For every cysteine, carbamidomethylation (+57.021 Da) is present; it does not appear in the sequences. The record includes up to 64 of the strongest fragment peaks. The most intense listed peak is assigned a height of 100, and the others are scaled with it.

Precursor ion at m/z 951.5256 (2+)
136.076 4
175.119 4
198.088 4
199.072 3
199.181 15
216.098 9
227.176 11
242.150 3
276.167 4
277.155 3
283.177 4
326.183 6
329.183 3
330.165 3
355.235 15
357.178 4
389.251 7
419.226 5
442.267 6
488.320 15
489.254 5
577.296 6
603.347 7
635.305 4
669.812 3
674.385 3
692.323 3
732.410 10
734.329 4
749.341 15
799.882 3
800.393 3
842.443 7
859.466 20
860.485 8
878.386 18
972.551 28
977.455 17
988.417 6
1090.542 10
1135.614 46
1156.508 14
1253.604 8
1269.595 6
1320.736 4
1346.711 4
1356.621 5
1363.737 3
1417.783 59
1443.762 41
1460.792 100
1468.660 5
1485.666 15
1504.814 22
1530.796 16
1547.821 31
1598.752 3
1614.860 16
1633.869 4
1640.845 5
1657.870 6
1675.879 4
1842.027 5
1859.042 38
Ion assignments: 175.119 is y1+ +R; 276.167 is y2+ +T; 389.251 is y3+ +L; 488.320 is y4+ +V; 603.347 is y5+ +D; 674.385 is y6+ +A; 859.466 is y8+ +QG; 972.551 is y9+ +I; 1135.614 is y10+ +Y; 1363.737 is y12+ +GK[+43.0058]; 1460.792 is y13+ +P; 1547.821 is y14+ +S; 1675.879 is y15+ +Q; 227.176 is b2+ +II; 355.235 is b3+ +Q; 442.267 is b4+ +S; 842.443 is y8-NH3+; 1346.711 is y12-NH3+; 1443.762 is y13-NH3+; 1530.796 is y14-NH3+; 1657.870 is y15-H2O+; 199.181 is a2+; 198.088 is int(QS-H2O); 216.098 is int(QS); 242.150 is int(IQ); 277.155 is int(YI); 326.183 is int(PGK[+43.0058]); 329.183 is int(IQS); 489.254 is int(PGK[+43.0058]Y); 136.076 is imm Y
Best hit: IIQSPGK[+43.0058]YIQGADVLTR (confidence 90%)
Modified residues: carbamylation on K7 | Precursor mass error: -0.2 ppm | Bond coverage: 13 of 16 | Stretches of unproven order: G6-K7, Q10-G11

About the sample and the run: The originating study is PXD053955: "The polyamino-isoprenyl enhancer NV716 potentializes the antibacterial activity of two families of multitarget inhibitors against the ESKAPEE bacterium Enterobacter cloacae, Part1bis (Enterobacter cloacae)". In terms of species, the sample is from Enterobacter cloacae. Conditions of this sample: strain: ATCC 23355; material: cell lysate; extract: streptavidin enrichment of click-labelled proteins. Protein cleavage by trypsin. Spectra from Q Exactive Plus. Fragments with a clear isotope pattern were recalculated as singly charged ions.